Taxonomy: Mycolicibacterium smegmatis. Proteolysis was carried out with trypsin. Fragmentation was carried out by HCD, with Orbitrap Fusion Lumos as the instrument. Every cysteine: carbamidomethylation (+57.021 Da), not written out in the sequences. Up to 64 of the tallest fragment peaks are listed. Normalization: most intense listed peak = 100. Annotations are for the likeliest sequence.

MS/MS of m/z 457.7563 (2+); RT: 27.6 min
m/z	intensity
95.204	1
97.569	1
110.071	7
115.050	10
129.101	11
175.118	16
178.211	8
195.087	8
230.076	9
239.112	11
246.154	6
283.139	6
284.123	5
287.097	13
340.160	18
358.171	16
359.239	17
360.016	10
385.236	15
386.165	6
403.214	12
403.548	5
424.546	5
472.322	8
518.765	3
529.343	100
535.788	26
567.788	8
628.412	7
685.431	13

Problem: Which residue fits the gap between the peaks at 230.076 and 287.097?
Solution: Observed 57.021, residue mass 57.021, matched to glycine (G).

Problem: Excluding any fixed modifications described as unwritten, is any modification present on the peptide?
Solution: No reportable modification.

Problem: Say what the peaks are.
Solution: 175.118 y(1); 246.154 y(2); 359.239 y(3); 472.322 y(4); 529.343 y(5); 628.412 y(6); 685.431 y(7); 115.050 b(2); 230.076 b(3); 287.097 b(4); 386.165 b(5); 358.171 a(5)

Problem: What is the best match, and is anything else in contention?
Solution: {"GGDGVGILAR": 0.99}

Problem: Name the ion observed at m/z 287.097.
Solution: Identity of m/z 287.097: b(4) - the first 4 residues (GGDG), charge 1+.

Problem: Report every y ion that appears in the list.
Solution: y1, y2, y3, y4, y5, y6 and y7.

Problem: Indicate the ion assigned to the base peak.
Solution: m/z: 529.343 | Ion: y(5) | Description: the last 5 residues (GILAR), charge 1+